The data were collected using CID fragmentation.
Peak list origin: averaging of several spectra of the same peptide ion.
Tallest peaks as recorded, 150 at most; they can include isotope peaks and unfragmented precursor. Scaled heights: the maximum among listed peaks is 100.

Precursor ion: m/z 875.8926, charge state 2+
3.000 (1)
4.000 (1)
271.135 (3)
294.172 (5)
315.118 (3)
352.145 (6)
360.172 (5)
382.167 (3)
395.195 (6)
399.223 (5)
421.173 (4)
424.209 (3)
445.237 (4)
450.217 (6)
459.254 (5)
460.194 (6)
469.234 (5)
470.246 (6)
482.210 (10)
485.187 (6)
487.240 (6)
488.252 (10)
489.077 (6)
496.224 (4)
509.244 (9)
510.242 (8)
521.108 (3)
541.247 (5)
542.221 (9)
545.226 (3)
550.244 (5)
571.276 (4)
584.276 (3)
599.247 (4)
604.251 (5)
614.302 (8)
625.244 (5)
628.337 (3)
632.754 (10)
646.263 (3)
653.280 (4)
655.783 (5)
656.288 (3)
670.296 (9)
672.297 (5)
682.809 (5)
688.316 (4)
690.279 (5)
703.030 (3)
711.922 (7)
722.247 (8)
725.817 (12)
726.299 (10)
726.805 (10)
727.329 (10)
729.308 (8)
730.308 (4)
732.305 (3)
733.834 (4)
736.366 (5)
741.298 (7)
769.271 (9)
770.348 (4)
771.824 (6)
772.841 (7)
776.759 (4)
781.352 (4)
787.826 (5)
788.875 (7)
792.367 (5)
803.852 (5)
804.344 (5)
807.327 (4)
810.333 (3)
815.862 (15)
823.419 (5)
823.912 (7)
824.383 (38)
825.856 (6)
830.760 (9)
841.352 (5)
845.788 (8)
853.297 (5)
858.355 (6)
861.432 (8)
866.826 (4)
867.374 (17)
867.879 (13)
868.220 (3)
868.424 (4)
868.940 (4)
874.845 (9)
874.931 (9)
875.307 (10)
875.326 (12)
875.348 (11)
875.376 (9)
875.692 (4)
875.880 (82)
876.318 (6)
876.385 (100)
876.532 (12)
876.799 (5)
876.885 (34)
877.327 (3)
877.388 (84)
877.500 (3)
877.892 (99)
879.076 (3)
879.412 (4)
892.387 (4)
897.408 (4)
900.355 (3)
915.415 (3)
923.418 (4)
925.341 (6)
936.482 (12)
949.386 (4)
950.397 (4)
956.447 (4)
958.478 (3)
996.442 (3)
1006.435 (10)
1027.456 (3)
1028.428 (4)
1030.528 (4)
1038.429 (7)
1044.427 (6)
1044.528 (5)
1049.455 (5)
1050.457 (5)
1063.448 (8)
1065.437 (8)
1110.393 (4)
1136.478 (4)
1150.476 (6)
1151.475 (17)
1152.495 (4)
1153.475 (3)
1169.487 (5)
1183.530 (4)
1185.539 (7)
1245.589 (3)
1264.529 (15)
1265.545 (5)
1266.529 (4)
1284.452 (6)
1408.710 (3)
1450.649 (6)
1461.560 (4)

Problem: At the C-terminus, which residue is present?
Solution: Arginine, symbol R.

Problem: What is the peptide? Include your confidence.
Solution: GSGVSVNSGGGYGYGGGYR (prob. 99%)

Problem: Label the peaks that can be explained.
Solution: 876.385 is parent++ isotope, 875.880 is parent++, 876.885 is parent++ 2nd isotope, 867.374 is parent-NH3++, 1264.529 is y(13)+, 867.879 is parent-NH3++ isotope, 725.817 is y(15)++, 727.329 is b(9)-H2O+, 1006.435 is y(10)+, 632.754 is y(13)++, 670.296 is b(8)-H2O+, 509.244 is y(5)+, 1063.448 is y(11)+, 729.308 is y(7)+, 1450.649 is y(15)+, 395.195 is y(3)+, 487.240 is b(6)+, 1150.476 is y(12)+, 841.352 is b(11)-H2O+, 803.852 is y(17)++, 459.254 is a(6)+, 804.344 is y(17)++ isotope, 672.297 is y(6)+, 469.234 is b(6)-H2O+, 1265.545 is y(13)+ isotope, 688.316 is b(8)+, 950.397 is y(9)+ isotope, 892.387 is y(8)+, 1266.529 is y(13)+ 2nd isotope, 949.386 is y(9)+, 730.308 is y(7)+ isotope, 584.276 is b(7)-NH3+

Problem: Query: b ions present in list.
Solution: b6 and b8.

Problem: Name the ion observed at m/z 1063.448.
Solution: m/z 1063.448: y(11)+, the last 11 residues (GGGYGYGGGYR), charge 1+.

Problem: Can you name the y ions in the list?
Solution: y3, y5, y6, y7, y8, y9, y10, y11, y12, y13, y15 and y17.